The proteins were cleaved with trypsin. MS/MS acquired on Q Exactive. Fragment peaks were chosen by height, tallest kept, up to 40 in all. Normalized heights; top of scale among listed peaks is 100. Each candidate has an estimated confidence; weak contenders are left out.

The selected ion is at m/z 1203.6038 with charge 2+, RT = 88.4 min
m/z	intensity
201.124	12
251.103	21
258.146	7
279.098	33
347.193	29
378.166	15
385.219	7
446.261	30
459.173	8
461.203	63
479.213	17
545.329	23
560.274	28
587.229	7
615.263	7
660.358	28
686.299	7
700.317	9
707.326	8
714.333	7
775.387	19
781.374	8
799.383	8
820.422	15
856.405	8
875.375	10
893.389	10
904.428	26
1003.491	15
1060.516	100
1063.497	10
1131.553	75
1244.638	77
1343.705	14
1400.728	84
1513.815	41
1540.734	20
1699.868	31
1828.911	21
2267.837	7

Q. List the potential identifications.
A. DYVTVEGELGVLAGVEDDVVAEK
Match confidence: confident, 99%
Next best: none

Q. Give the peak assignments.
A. 347.193 y3 +AEK; 446.261 y4 +V; 545.329 y5 +V; 660.358 y6 +D; 775.387 y7 +D; 904.428 y8 +E; 1003.491 y9 +V; 1060.516 y10 +G; 1131.553 y11 +A; 1244.638 y12 +L; 1343.705 y13 +V; 1400.728 y14 +G; 1513.815 y15 +L; 1699.868 y17 +GE; 1828.911 y18 +E; 279.098 b2 +DY; 378.166 b3 +V; 479.213 b4 +T; 707.326 b6 +VE; 893.389 b8 +GE; 1063.497 b10 +LG; 258.146 y2-H2O; 461.203 b4-H2O; 560.274 b5-H2O; 875.375 b8-H2O; 251.103 a2; 201.124 int. VT; 459.173 int. VEDD

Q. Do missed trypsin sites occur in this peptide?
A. The peptide contains none.